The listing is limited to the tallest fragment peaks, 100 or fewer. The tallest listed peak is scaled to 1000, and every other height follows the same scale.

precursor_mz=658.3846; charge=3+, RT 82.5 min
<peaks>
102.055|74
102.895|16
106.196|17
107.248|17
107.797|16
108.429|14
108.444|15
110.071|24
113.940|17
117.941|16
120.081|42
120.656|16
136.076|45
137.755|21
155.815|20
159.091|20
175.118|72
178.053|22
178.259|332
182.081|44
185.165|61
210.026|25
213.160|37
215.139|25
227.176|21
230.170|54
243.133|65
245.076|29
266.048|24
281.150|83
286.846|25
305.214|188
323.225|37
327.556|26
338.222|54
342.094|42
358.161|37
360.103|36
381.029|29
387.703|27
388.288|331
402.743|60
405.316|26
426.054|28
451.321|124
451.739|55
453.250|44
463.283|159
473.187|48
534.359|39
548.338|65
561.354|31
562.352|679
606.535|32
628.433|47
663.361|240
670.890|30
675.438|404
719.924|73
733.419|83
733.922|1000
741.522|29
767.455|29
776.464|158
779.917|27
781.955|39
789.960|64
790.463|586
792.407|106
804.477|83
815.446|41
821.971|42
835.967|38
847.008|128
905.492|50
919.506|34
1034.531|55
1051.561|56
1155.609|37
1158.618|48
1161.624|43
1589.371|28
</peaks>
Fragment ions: 102.055 = Imm-E, 136.076 = Imm-Y, 182.081 = y(1), 185.165 = int(VL-CO), 213.160 = int(VL), 215.139 = int(LE-CO), 227.176 = int(LL), 243.133 = int(LE), 245.076 = int(ED), 281.150 = y(2), 305.214 = tag ion, 342.094 = int(EDD-H2O), 358.161 = int(LED), 360.103 = int(EDD), 463.283 = b(2), 473.187 = int(LEDD), 534.359 = a(3), 548.338 = int(DK(tmtpro)), 562.352 = b(3), 663.361 = int(DDK(tmtpro)), 675.438 = b(4), 733.922 = b(8)++, 781.955 = b(9)-NH3++, 790.463 = b(9)++, 792.407 = int(EDDK(tmtpro)), 804.477 = b(5), 847.008 = b(10)++, 919.506 = b(6), 1034.531 = b(7)
Sequence: (tmtpro)-SAVLEDDK(tmtpro)LLVY
Confidence: firm
Modifications: a TMTpro tag on the N-terminus and a TMTpro tag on K8 | Monoisotopic mass: 1972.1378 Da | Explained intensity: 63% | Protein: Long-chain-fatty-acid--CoA ligase 1 (Acsl1, P41216) | Location: 74-85 | Residues whose order the peaks leave open: S1-A2

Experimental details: The specimen is from Mus musculus. The sample: material: heart. Proteins were digested with trypsin. MS2 spectra: HCD, acquired on Orbitrap Fusion Lumos.